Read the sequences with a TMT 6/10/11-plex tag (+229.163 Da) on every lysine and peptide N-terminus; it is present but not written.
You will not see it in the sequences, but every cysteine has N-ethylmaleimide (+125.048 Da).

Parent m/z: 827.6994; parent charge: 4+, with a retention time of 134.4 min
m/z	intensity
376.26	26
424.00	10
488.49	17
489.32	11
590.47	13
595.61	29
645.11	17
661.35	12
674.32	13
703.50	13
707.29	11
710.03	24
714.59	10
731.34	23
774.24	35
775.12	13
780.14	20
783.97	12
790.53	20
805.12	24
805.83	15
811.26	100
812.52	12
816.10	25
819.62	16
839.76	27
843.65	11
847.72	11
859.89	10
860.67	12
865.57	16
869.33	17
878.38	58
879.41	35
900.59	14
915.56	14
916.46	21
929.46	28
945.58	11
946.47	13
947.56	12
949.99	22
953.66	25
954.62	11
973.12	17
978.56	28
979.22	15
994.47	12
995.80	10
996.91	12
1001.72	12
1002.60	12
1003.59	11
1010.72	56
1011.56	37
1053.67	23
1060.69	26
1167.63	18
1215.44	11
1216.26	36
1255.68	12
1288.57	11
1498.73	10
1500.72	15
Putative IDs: {"DVSSLFPDVVNCMQTDNLELKK": "very strong, 99%"}
Modifications: only the fixed ones
Elemental formula: C137[13C]12H242N31[15N]3O45S2
Monoisotopic mass: 3306.7448 Da
Explained intensity: 41%
Bond coverage: 12 of 21
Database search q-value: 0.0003
Protein: AP-2 complex subunit beta (Ap2b1, Q9DBG3)
Taxon: Mus musculus
Observed mass: 3306.768 Da
Annotated peaks:
  376.26 y1
  424.00 y3^2
  488.49 y4^2 or b7^2
  707.29 y13^3
  710.03 y8^2
  731.34 b5
  774.24 y9^2
  811.26 y16^3
  816.10 b12^2
  859.89 y17^3
  878.38 b6
  879.41 b6+i
  945.58 b14^2
  953.66 y11^2
  995.80 b15^2
  1010.72 y12^2
  1053.67 b16^2
  1215.44 y16^2
  1288.57 b10

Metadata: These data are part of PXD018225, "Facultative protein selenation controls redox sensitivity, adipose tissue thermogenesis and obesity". Sample from Mus musculus. enzyme=trypsin. The spectra come from LTQ Orbitrap Velos, and fragmentation was by CID. Fragment m/z values are accurate only to about 0.5.